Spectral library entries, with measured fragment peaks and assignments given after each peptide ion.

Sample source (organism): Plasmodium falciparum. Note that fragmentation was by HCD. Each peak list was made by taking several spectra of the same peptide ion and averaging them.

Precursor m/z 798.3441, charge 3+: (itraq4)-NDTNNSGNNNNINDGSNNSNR
136.062|999
145.109|219 (intact tag)
152.057|195
175.120|189 (y1+)
184.072|347
185.056|163
202.083|291
212.068|443
228.184|144
229.094|584
230.078|328
291.216|543
309.084|195
312.051|160
326.111|197
330.061|362
344.121|152
348.072|198
374.181|241 (b2+)
376.195|212 (y3+)
405.260|472
470.007|206
490.238|179 (y4+)
519.303|338
542.070|162
565.168|379
589.273|286 (b4+)
633.346|237
663.146|283
703.317|303 (b5+)
704.308|170 (b5+ M+1)
747.390|187
748.332|530 (y7+)
790.350|214 (b6+)
863.359|263 (y8+)
960.381|193 (y9-NH3+)
961.400|157 (y9-NH3+ M+1)
962.398|163 (y9-NH3+ M+2)
977.405|651 (y9+)
1090.495|158 (y10+)
How sure: very strong, 99%

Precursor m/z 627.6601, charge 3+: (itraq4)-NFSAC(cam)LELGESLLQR
110.072|120
133.044|283 (imm C(cam))
136.076|217
145.108|116 (intact tag)
175.119|336 (y1+)
179.082|106
187.072|101 (int GE)
201.124|80 (int SL)
228.135|87
242.150|78 (int LQ)
243.134|124 (int LE)
256.094|73 (int GES-H2O)
259.153|147 (b1+)
273.644|76
274.104|78 (int GES)
286.152|140 (y2-NH3+)
291.216|297
303.178|159 (y2+)
317.160|105
399.236|73 (y3-NH3+)
404.300|145
406.221|141 (b2+)
416.263|284 (y3+)
475.244|213 (b3-H2O+)
493.254|212 (b3+)
529.347|183 (y4+)
546.281|309 (b4-H2O+)
564.291|417 (b4+)
581.317|117
616.380|546 (y5+)
633.313|597
696.327|191 (a5+)
724.323|567 (b5+)
745.422|205 (y6+)
746.404|119
802.444|999 (y7+)
837.407|177 (b6+)
915.529|336 (y8+)
966.450|282 (b7+)
1044.571|94 (y9+)
How sure: very strong, 99%